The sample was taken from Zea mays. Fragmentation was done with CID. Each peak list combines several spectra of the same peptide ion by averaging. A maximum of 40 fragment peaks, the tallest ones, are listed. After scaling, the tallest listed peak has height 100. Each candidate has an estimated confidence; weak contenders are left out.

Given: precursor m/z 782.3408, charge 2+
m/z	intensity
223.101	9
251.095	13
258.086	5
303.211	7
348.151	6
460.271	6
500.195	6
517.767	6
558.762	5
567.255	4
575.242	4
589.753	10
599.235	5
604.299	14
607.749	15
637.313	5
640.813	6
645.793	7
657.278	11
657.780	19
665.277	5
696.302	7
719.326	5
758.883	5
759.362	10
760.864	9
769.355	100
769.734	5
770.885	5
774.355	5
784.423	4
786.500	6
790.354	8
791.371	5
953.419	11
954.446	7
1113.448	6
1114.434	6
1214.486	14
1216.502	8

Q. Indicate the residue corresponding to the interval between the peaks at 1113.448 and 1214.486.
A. That is a gap of 101.038, so it matches threonine (T) (residue mass 101.048).

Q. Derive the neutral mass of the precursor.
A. The m/z less the proton mass (1.00728), all multiplied by 2, is 1562.667 Da.

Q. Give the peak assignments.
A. 303.211 y2 +KR; 604.299 y5 +GED; 719.326 y6 +D; 790.354 y7 +A; 953.419 y8 +Y; 1113.448 y9 +C(cam); 1214.486 y10 +T; 607.749 y10(2+); 657.278 y11(2+) +V; 251.095 b2 +SY; 599.235 y10-17(2+); 223.101 a2; 791.371 y7 isotope; 1114.434 y9 isotope

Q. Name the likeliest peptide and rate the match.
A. SYVTC(cam)YADGEDKR
Estimated confidence: 0.99

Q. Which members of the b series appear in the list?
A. b2.

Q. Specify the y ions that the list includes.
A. y2, y5, y6, y7, y8, y9, y10 and y11.

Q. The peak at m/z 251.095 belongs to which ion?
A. The signal at m/z 251.095 is annotated b2: the first 2 residues (SY), charge 1+.